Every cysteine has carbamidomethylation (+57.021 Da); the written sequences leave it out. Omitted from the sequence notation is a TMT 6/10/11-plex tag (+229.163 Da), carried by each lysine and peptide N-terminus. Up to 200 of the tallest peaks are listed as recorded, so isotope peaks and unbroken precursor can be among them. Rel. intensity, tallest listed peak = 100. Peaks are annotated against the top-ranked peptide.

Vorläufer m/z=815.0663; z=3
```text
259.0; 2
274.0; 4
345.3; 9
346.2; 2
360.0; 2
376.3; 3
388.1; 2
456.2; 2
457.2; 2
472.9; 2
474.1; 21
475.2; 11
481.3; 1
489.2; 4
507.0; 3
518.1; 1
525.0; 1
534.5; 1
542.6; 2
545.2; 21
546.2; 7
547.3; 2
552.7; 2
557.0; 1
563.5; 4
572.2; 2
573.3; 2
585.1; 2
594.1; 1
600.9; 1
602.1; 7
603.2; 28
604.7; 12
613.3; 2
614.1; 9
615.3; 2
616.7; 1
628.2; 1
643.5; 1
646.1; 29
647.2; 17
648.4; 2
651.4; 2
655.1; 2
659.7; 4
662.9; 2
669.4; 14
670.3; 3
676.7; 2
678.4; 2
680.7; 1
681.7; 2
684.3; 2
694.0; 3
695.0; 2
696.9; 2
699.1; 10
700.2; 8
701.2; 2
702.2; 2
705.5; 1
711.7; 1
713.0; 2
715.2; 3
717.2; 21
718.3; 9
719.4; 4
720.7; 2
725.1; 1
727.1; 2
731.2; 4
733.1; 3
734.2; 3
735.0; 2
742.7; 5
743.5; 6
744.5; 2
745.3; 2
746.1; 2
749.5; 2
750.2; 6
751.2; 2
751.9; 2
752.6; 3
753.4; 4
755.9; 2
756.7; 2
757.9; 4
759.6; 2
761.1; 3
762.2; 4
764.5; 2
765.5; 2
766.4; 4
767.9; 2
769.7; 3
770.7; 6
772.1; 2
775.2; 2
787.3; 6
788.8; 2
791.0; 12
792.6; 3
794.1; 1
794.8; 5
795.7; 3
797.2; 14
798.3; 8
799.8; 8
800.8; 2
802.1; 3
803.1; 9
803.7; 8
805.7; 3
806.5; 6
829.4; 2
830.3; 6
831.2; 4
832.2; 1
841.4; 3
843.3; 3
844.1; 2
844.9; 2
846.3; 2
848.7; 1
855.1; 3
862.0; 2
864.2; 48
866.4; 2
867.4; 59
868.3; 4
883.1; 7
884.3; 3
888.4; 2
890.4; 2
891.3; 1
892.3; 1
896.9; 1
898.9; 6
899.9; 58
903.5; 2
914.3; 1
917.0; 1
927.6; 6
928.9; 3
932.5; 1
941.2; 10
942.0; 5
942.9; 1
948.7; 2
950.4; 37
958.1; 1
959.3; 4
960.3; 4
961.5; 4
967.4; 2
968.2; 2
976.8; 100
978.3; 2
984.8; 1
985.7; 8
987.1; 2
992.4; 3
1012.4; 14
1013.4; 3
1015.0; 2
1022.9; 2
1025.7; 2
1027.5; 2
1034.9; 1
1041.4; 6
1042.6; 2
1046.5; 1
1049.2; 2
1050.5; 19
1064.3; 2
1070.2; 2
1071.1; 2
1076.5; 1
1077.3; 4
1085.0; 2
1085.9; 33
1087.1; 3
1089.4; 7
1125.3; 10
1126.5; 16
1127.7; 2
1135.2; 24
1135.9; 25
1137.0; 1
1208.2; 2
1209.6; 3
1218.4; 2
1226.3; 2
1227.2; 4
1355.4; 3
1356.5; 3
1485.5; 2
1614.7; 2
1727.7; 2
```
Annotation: b17-H2O²⁺ or b17-NH3²⁺ at 976.8, b15²⁺ at 899.9, b14²⁺ at 864.2, b16²⁺ at 950.4, b20-H3PO4²⁺ or b19²⁺ at 1085.9, y6 at 646.1, b20²⁺ at 1135.2, y4 at 474.1, y7 at 717.2, y5 at 545.2, b18²⁺ at 1050.5, b20-H2O²⁺ or b20-NH3²⁺ at 1126.5, b11-H2O²⁺ at 669.4, b8 at 1012.4, b10-H2O²⁺ at 604.7, b9 at 1125.3, b5 at 699.1, y7 13C at 718.3, b10²⁺ at 614.1, b17²⁺ at 985.7, y5 13C at 546.2, y8 at 830.3, y9 at 959.3, y2 at 274.0, y12²⁺ at 659.7, b8 13C at 1013.4, b11 at 1355.4, a1 at 259.0
Possible sequences: {"GSAS(+79.97)SALELTEEELATAEAVR": "low, 40%", "GS(+79.97)ASSALELTEEELATAEAVR": "very low, 35%", "GSASS(+79.97)ALELTEEELATAEAVR": "very low, 20%"}
The site of the modification is ambiguous.
Taxon: Mus musculus
Observed mass: 2442.177 Da

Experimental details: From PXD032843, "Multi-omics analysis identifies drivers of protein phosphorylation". Material from Mus musculus was analysed. Experimental condition: strain: Collaborative Cross strains (mixed in multiplex); material: liver; treatment: fasted 6 hours; extract: Fe-NTA phosphopeptide enrichment; multiplexed samples: male and female mice of 58 Collaborative Cross strains plus pooled reference. Proteins were subjected to digestion with trypsin. Fragmentation used: CID. Low-resolution MS/MS; allow 0.5 m/z on fragment masses.